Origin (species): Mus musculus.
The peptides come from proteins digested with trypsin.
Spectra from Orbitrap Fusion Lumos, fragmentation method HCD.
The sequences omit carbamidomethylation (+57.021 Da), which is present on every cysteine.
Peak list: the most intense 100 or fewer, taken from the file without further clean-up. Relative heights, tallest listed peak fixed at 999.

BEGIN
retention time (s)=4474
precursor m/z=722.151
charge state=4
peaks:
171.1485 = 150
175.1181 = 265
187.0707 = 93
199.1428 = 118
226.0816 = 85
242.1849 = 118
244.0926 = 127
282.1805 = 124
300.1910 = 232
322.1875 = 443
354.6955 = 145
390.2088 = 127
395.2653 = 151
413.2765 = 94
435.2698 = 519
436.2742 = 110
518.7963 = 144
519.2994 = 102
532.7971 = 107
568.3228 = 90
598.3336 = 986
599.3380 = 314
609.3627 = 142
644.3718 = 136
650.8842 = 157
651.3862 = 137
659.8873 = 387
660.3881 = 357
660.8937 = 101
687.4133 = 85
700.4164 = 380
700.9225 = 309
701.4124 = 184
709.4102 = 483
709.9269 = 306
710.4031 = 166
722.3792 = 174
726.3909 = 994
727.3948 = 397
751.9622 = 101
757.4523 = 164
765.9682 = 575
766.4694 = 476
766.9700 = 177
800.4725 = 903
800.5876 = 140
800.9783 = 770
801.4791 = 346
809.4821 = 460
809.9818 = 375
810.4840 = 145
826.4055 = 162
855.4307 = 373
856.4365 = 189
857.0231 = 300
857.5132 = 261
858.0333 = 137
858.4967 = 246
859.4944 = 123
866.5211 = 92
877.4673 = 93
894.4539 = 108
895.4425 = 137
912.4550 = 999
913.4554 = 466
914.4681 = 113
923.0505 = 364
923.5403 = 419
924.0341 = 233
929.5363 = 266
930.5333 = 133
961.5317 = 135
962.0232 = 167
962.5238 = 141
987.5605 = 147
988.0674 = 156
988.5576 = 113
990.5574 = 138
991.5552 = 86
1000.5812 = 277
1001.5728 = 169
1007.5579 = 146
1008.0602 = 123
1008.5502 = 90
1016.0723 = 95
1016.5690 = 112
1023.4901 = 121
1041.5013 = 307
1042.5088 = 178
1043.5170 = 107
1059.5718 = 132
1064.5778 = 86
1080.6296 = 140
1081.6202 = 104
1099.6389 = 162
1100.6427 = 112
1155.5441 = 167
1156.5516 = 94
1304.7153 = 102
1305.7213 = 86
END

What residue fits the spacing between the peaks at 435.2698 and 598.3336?
With a residue mass of 163.0633, tyrosine (Y) matches the gap of 163.0638.

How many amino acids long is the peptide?
Its length is 25 residues.

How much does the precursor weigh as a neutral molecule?
Evaluating 4 × (m/z − 1.00728) gives 2884.575 Da.

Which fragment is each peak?
175.1181	y1 +R
322.1875	y2 +F
435.2698	y3 +L
598.3336	y4 +Y
726.3909	y5 +Q
855.4307	y6 +E
912.4550	y7 +G
1041.5013	y8 +E
1155.5441	y9 +N
199.1428	b2 +VV
300.1910	b3 +T
413.2765	b4 +L
609.3627	b11++
659.8873	b12++ +T
709.4102	b13++ +V
765.9682	b14++ +I
809.4821	b15++ +S
923.0505	b17++ +LN
987.5605	b18++ +E
1016.0723	b19++ +G
894.4539	y7-H2O
895.4425	y7-NH3
1023.4901	y8-H2O
826.4055	y14-NH3++
282.1805	b3-H2O
395.2653	b4-H2O
650.8842	b12-H2O++
700.4164	b13-H2O++
757.4523	b14-NH3++
800.4725	b15-H2O++
857.0231	b16-H2O++
857.5132	b16-NH3++
1007.5579	b19-NH3++
171.1485	a2
962.5238	precursor+++
187.0707	EG internal
226.0816	NE-H2O internal
242.1849	LK internal
244.0926	NE internal
436.2742	y3 13C
599.3380	y4 13C
651.3862	b12-H2O++ 13C
660.3881	b12++ 13C
660.8937	b12++ 13C2
700.9225	b13-H2O++ 13C
727.3948	y5 13C
766.4694	b14++ 13C
766.9700	b14++ 13C2
800.9783	b15-H2O++ 13C
801.4791	b15-H2O++ 13C2
809.9818	b15++ 13C
810.4840	b15++ 13C2
856.4365	y6 13C
913.4554	y7 13C
988.0674	b18++ 13C
1008.0602	b19-NH3++ 13C
1016.5690	b19++ 13C
1042.5088	y8 13C
1043.5170	y8 13C2
1156.5516	y9 13C

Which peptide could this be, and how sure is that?
VVTLKPTVLEHTVISLNEGEQYLFR, 0.99

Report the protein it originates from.
Titin (Ttn, A2ASS6), residues 31473 to 31497.